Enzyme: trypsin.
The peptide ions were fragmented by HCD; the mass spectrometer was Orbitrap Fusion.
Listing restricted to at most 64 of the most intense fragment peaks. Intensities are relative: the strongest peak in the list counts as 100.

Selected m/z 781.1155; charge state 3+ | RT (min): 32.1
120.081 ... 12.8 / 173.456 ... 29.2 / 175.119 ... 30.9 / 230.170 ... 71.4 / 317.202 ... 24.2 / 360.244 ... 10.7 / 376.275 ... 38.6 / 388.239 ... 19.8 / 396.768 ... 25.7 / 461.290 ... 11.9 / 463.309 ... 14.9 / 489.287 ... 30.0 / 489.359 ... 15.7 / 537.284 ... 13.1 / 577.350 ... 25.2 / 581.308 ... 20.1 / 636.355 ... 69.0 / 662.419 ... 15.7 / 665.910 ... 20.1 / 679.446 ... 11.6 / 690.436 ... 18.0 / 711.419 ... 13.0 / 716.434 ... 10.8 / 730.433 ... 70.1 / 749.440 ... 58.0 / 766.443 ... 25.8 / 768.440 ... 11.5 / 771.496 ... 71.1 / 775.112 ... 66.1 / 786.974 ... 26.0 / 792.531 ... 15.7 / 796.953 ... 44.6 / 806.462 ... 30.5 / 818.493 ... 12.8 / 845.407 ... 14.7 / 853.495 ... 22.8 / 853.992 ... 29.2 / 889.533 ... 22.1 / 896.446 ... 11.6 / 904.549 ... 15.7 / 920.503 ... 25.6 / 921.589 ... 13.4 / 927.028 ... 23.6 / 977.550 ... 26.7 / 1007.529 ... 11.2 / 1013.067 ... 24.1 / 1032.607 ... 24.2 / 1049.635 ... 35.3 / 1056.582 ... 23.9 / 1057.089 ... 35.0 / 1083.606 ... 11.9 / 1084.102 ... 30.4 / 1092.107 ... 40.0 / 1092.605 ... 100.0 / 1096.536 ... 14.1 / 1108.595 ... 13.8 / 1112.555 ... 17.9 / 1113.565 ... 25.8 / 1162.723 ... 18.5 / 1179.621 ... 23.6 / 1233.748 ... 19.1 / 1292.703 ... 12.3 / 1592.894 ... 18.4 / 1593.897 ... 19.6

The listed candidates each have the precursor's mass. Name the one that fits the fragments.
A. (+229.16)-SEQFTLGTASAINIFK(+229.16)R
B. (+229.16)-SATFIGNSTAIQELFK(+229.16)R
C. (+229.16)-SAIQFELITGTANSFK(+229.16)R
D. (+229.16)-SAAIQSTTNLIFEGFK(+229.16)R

Select B ((+229.16)-SATFIGNSTAIQELFK(+229.16)R). Totals of matched b and y ions: 7 for A, 27 for B, 7 for C and 7 for D.

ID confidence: 99%
Fragment annotation: [(230.170, "cleaved tag"), (636.355, "b4"), (775.112, "prec-H2O 3+"), (749.440, "b5"), (796.953, "y12 2+"), (1049.635, "y6"), (175.119, "y1"), (806.462, "b6"), (1084.102, "b16 2+"), (489.287, "b3"), (853.992, "y13 2+ M+1"), (977.550, "y15 2+"), (396.768, "y4 2+"), (920.503, "b7"), (1032.607, "y6-NH3"), (317.202, "b1"), (1013.067, "y16 2+"), (1179.621, "b10"), (927.028, "y14 2+"), (853.495, "y13 2+"), (388.239, "b2"), (1593.897, "y12 M+1"), (1233.748, "y8"), (1162.723, "y7"), (1592.894, "y12"), (904.549, "y5-NH3"), (662.419, "y3-NH3"), (792.531, "y4"), (711.419, "y10 2+"), (120.081, "imm(F)"), (1292.703, "b11"), (461.290, "y5 2+"), (679.446, "y3"), (768.440, "y11 2+"), (1007.529, "b8"), (360.244, "a2")]